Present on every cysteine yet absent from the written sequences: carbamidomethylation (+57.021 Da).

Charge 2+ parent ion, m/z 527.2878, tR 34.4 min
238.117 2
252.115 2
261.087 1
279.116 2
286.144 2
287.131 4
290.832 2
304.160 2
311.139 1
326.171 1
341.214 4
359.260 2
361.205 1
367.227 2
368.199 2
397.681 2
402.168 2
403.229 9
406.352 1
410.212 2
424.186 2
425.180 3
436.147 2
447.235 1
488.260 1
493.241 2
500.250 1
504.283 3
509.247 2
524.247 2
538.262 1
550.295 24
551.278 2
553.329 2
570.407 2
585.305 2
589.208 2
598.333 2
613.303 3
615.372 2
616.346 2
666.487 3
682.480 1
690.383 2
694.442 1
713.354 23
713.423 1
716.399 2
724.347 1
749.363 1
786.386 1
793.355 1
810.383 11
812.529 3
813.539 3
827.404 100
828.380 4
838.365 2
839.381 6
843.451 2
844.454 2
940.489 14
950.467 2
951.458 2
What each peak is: 304.160 y2, 403.229 y3, 550.295 y4, 713.354 y5, 827.404 y6, 940.489 y7, 341.214 b3, 504.283 b4, 287.131 y2-NH3, 810.383 y6-NH3, 311.139 internal YF, 425.180 internal NYF, 524.247 internal NYFV, 538.262 internal INYF
Putative IDs: {"LINYFVER": "confident"}
PTMs: none
Chemical formula: C50H76N12O13
Share of listed intensity explained: 68%
Backbone bonds with an ion: 6 of 7
Protein: Nitrogen assimilation regulatory protein ntrX (ntrX, A0A0H3C963)
Protein positions: 320-327
Neutral mass: 1052.561 Da

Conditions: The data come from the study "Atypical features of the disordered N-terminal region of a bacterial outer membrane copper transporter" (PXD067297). Sample organism: Caulobacter vibrioides NA1000. The digestion used trypsin. Data were collected on timsTOF Pro.